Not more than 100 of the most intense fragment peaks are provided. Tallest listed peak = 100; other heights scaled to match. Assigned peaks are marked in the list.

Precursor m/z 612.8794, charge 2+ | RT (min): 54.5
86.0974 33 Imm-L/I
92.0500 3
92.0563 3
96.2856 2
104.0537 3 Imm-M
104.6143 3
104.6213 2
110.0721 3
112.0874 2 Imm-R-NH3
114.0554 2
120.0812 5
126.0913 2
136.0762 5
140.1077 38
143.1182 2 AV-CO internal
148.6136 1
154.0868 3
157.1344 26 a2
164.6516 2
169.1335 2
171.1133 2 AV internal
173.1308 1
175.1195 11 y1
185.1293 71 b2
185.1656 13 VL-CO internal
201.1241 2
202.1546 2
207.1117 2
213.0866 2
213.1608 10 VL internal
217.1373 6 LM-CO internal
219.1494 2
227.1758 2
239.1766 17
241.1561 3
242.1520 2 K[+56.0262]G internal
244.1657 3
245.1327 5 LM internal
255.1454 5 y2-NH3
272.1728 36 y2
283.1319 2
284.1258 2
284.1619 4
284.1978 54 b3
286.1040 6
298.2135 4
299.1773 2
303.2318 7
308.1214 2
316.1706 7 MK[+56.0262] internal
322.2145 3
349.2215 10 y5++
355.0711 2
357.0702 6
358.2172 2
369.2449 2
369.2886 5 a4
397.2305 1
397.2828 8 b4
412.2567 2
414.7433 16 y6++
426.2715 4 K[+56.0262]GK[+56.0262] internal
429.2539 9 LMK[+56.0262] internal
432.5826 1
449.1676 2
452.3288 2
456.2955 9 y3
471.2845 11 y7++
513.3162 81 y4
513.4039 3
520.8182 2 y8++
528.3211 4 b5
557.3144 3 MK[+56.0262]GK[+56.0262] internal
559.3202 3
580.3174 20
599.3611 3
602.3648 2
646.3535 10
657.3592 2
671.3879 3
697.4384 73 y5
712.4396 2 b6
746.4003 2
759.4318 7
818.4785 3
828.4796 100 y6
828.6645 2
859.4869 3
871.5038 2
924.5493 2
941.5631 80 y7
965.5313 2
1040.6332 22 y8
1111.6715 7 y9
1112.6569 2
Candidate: LAVLMK[+56.0262]GK[+56.0262]PR
Match probability: 0.90
Other possibilities: nothing close
Mods: propionylation on K6 and propionylation on K8
Error: +1.5 ppm
Matched intensity: 76%
Bonds covered: 9 of 9
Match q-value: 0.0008
Source protein: Aladin (AAAS, Q9NRG9)
Organism: Homo sapiens
Order not shown by the fragments: none

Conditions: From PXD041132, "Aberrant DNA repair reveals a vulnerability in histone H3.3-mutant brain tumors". Sampled organism(s): Homo sapiens. Recorded for this sample: strain: U2OS; material: cells (histone gel bands from total extract). Protease for the digest: trypsin. For these measurements the instrument was Q Exactive HF and fragmentation was done by HCD.